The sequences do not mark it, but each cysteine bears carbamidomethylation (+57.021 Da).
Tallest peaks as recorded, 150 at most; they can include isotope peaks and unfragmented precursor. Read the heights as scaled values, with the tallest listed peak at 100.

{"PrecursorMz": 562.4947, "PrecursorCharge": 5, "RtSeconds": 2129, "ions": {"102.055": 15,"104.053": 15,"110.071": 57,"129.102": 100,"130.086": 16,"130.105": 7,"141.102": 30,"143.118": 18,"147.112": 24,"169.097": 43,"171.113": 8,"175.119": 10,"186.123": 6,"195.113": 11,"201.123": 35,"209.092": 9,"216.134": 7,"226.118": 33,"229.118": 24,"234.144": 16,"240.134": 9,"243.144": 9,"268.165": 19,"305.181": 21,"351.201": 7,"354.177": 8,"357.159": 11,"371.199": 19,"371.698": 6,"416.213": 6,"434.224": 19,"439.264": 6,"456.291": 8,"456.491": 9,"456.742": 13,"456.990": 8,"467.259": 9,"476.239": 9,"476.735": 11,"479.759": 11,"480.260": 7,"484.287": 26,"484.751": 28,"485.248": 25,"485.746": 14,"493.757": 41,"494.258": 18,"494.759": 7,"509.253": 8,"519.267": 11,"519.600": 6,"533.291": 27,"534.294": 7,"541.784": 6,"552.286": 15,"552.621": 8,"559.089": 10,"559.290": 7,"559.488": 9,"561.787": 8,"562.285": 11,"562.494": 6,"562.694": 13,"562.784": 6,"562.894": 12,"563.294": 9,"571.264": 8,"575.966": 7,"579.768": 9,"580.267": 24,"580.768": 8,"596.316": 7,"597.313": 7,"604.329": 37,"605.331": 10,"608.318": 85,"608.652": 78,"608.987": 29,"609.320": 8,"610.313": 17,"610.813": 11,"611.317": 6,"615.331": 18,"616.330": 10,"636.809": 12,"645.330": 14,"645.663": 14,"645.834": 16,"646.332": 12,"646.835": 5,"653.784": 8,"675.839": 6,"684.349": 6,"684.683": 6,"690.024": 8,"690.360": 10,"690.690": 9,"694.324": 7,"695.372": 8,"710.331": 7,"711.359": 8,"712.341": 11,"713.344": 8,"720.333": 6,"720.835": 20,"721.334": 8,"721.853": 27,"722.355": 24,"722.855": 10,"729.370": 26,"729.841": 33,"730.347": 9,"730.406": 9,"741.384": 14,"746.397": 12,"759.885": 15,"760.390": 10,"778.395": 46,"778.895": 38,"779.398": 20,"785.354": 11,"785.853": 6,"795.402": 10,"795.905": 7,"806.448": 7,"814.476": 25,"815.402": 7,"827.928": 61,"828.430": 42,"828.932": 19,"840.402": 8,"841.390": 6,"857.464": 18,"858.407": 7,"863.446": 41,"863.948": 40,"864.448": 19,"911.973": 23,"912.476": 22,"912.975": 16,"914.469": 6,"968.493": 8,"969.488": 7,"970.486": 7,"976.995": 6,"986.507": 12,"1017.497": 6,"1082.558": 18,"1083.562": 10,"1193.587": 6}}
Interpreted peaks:
| m/z | ion |
|---|---|
| 102.055 | imm E |
| 104.053 | imm M |
| 110.071 | imm H |
| 129.102 | y1-H2O |
| 130.086 | y1-NH3 |
| 130.105 | y1-H2O isotope |
| 143.118 | int. GI-CO |
| 147.112 | y1 |
| 169.097 | b2-NH3 |
| 171.113 | int. GI |
| 186.123 | b2 |
| 201.123 | int. VE-CO |
| 216.134 | y2-H2O |
| 229.118 | int. VE |
| 234.144 | y2 |
| 243.144 | int. NK |
| 268.165 | int. PAV |
| 305.181 | y3 |
| 354.177 | b4-NH3 |
| 371.199 | b4 |
| 416.213 | y4-H2O |
| 434.224 | y4 |
| 456.291 | a5 |
| 467.259 | b5-NH3 |
| 484.287 | b5 |
| 484.751 | b9-H2O++ |
| 493.757 | b9++ |
| 494.258 | b9++ isotope |
| 494.759 | b9++ 2nd isotope |
| 509.253 | y9++ |
| 519.267 | y14+++ |
| 519.600 | y14+++ isotope |
| 533.291 | y5 |
| 534.294 | y5 isotope |
| 552.286 | y15+++ |
| 552.621 | y15+++ isotope |
| 559.089 | precursor-NH3^5 |
| 559.290 | precursor-NH3^5 isotope |
| 559.488 | precursor-NH3^5 2nd isotope |
| 562.494 | precursor^5 |
| 562.694 | precursor^5 isotope |
| 562.894 | precursor^5 2nd isotope |
| 575.966 | y16+++ |
| 604.329 | y6 |
| 605.331 | y6 isotope |
| 608.318 | y17+++ |
| 608.652 | y17+++ isotope |
| 608.987 | y17+++ 2nd isotope |
| 609.320 | y17+++ 3rd isotope |
| 615.331 | b6 |
| 616.330 | b6 isotope |
| 690.024 | b19+++ |
| 690.360 | b19+++ isotope |
| 690.690 | b19+++ 2nd isotope |
| 711.359 | b7-H2O |
| 712.341 | b7-NH3 |
| 713.344 | b7-NH3 isotope |
| 721.853 | y13++ |
| 722.355 | y13++ isotope |
| 722.855 | y13++ 2nd isotope |
| 729.370 | b7 |
| 741.384 | y7 |
| 778.395 | y14++ |
| 778.895 | y14++ isotope |
| 779.398 | y14++ 2nd isotope |
| 827.928 | y15++ |
| 828.430 | y15++ isotope |
| 828.932 | y15++ 2nd isotope |
| 857.464 | b8 |
| 863.446 | y16++ |
| 863.948 | y16++ isotope |
| 864.448 | y16++ 2nd isotope |
| 911.973 | y17++ |
| 912.476 | y17++ isotope |
| 912.975 | y17++ 2nd isotope |
| 968.493 | b9-H2O |
| 969.488 | b9-H2O isotope |
| 970.486 | b9-H2O 2nd isotope |
| 986.507 | b9 |
| 1017.497 | y9 |
Peptide call: KGQGIMNKEPAVIGRPDFEHAVEASK
Match probability: 0.99
Other contenders: -
Formula: C122H198N36O38S
Matched intensity: 68%
Bond coverage: 19 of 25
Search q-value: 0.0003
Species: Homo sapiens

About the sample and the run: The material is from Homo sapiens. Experimental condition: material: right atrium biopsy; clinical group: mitral valve regurgitation; fraction: 1. Protease used: trypsin. Data were collected with HCD fragmentation on Q Exactive.